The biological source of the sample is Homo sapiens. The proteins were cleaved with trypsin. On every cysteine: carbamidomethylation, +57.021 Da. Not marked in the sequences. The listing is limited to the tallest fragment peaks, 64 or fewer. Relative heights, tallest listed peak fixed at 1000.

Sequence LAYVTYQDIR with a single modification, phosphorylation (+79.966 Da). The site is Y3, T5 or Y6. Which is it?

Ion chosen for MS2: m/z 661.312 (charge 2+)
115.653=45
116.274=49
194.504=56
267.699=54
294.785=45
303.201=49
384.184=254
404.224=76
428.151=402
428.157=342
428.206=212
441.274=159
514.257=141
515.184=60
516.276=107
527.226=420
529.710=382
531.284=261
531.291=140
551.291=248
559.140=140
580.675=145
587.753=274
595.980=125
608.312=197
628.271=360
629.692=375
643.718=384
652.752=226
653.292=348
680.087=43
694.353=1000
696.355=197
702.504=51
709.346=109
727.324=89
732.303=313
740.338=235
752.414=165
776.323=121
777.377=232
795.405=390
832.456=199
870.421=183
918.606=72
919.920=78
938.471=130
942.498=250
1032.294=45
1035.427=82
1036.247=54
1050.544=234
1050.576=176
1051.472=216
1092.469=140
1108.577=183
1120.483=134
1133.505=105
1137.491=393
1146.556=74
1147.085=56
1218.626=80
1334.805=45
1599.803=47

Y3 accounts for b3 at 428.157, b4 at 527.226 and y6 at 795.405, which T5 cannot do. When tested against b4 at 527.226, y5 at 694.353 and y6 at 795.405, the placement at Y3 holds and the placement at Y6 does not. The site is Y3, and the peptide is written LAY(+79.97)VTYQDIR.

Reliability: 99%
Assignments:
b3: 428.16
y4-NH3: 514.26
b4: 527.23
y4: 531.29
b5: 628.27
y5: 694.35
y6-H2O: 777.38
y6: 795.41
y8-NH3: 1120.48
y8: 1137.49